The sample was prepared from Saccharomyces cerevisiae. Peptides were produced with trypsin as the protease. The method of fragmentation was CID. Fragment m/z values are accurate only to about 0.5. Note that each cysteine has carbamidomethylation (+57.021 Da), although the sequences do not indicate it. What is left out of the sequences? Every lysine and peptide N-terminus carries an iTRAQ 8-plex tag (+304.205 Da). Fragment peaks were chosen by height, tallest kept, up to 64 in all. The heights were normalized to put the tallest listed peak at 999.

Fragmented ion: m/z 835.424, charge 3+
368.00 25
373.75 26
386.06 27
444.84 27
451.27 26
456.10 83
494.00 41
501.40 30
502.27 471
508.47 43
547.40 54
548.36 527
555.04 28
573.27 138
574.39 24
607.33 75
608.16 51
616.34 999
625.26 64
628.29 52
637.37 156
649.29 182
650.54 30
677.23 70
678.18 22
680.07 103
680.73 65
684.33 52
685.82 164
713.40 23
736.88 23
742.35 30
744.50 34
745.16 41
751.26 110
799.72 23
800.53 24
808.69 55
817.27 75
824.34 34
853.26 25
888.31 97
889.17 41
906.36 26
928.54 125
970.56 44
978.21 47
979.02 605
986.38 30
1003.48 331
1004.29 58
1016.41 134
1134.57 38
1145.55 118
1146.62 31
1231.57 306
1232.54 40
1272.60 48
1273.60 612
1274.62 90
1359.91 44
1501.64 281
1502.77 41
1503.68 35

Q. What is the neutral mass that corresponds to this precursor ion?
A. Multiplying (m/z − 1.00728) by 3 gives a neutral mass of 2503.250 Da.

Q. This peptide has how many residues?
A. Residue count: 17.

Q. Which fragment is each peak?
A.
- 451.27: y1
- 502.27: y6 2+
- 548.36: y2
- 573.27: b8 2+
- 616.34: y8 2+
- 628.29: b9-H2O 2+
- 637.37: b9 2+
- 649.29: b3
- 680.07: y9 2+
- 685.82: b10 2+
- 742.35: b11-H2O 2+
- 751.26: b11 2+
- 817.27: b5
- 888.31: b6 or y5-H2O
- 906.36: y5
- 928.54: y14 2+
- 979.02: b15 2+ or y15 2+
- 1003.48: y6
- 1004.29: y6 M+1
- 1016.41: b7
- 1134.57: y7
- 1145.55: b8
- 1146.62: b8 M+1
- 1231.57: y8
- 1232.54: y8 M+1
- 1273.60: b9
- 1274.62: b9 M+1
- 1501.64: b11
- 1502.77: b11 M+1

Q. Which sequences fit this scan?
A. NETPAAQEQPMPDNEPK
Assignment confidence: 99%
Close rivals: none close

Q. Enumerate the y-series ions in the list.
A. y1, y2, y5, y6, y7, y8, y9 and y14.